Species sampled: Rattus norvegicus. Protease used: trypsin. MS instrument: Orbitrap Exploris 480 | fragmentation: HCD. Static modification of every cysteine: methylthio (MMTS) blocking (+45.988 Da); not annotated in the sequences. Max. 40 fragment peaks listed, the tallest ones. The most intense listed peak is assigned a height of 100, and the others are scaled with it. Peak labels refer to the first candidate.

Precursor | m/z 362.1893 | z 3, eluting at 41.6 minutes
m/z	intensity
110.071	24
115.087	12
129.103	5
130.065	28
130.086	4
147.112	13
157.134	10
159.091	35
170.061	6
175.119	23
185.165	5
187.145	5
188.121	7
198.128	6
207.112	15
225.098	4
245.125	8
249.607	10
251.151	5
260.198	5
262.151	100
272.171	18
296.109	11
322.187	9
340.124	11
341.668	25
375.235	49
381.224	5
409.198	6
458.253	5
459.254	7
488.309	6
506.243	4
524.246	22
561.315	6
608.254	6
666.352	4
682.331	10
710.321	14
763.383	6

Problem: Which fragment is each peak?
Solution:
  175.119 y1
  262.151 y2
  375.235 y3
  188.121 y3++
  561.315 y4
  322.187 b3
  524.246 b5
  710.321 b6
  245.125 y2-NH3
  157.134 a2
  682.331 a6
  225.098 internal-HS
  251.151 internal-LH
  340.124 internal-HSD
  110.071 imm. H
  159.091 imm. W

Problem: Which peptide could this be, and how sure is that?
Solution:
- ALHSDWLSR - 99%

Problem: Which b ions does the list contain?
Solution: b3, b5 and b6.